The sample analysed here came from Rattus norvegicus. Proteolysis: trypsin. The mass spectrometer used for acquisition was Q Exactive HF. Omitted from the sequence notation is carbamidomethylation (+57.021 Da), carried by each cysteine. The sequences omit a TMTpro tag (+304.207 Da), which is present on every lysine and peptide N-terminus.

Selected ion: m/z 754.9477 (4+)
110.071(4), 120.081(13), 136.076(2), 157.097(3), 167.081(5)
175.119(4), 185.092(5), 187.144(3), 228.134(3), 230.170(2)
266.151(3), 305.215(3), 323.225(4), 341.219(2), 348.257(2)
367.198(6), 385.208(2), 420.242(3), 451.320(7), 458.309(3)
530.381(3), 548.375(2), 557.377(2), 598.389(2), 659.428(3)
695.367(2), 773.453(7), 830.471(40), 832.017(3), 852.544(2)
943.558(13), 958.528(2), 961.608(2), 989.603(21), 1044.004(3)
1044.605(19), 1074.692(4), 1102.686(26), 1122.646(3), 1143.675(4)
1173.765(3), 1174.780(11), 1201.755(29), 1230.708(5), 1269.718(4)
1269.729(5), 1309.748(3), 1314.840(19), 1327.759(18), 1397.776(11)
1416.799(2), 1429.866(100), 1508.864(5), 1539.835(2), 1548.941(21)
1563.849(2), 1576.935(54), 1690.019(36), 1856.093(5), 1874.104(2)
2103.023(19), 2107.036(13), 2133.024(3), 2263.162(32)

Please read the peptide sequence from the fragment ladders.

The precursor at m/z 754.9477 with charge 4+ has a neutral mass of 3015.762 Da.

Series: y; read from: C-terminus; start: water plus a proton (19.018):
y1 175.119: +156.101 = R
y ion 458.309: +283.190 = an unresolved gap
y ion 557.377: +99.068 = V
y ion 773.453: +216.076 = tentatively D + T, or E + S, order unknown
y ion 830.471: +57.018 = G
y ion 943.558: +113.087 = L/I
y ion 1044.605: +101.047 = T
y ion 1143.675: +99.070 = V
y ion 1230.708: +87.033 = S
y ion 1327.759: +97.051 = P
MH+ exceeds the last y ion by 1689.01, corresponding to an unresolved gap

The b-ion series, read from the N-terminus, with a start of 1.007 (one proton):
b1 420.242: +419.235 = D with the terminal +304.21
b2 852.544: +432.302 = K(+304.21)
b3 989.603: +137.059 = H
b4 1102.686: +113.083 = L/I
b5 1201.755: +99.069 = V
b6 1314.840: +113.085 = L/I
b7 1429.866: +115.026 = D
b8 1576.935: +147.069 = F
b9 1690.019: +113.084 = L/I
b11 1874.104: +184.085 = tentatively P + S, order unknown

From these steps alone: DKHLVLDFLPSVTLG[216.076 Da]V[283.190 Da]R. L = Leu or Ile.

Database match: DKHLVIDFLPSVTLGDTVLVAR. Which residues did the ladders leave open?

The gap of 216.076 is DT, calculated 216.075.
The gap of 283.190 is LVA, calculated 283.190.
The peptide's calculated mass is 3015.762 Da.

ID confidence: 99%
Fragment assignments: 110.07 imm(H), 120.08 imm(F), 157.10 int PS-CO, 167.08 int PS-H2O, 175.12 y1, 185.09 int PS, 305.22 tag ion, 385.21 int PSVT, 420.24 b1, 458.31 y4, 557.38 y5, 773.45 y7, 830.47 y8, 852.54 b2, 943.56 y9, 961.61 a3, 989.60 b3, 1044.61 y10, 1074.69 a4, 1102.69 b4, 1143.68 y11, 1173.77 a5, 1201.76 b5, 1230.71 y12, 1309.75 y13-H2O, 1314.84 b6, 1327.76 y13, 1429.87 b7, 1548.94 a8, 1576.94 b8, 1690.02 b9, 1856.09 b11-H2O, 1874.10 b11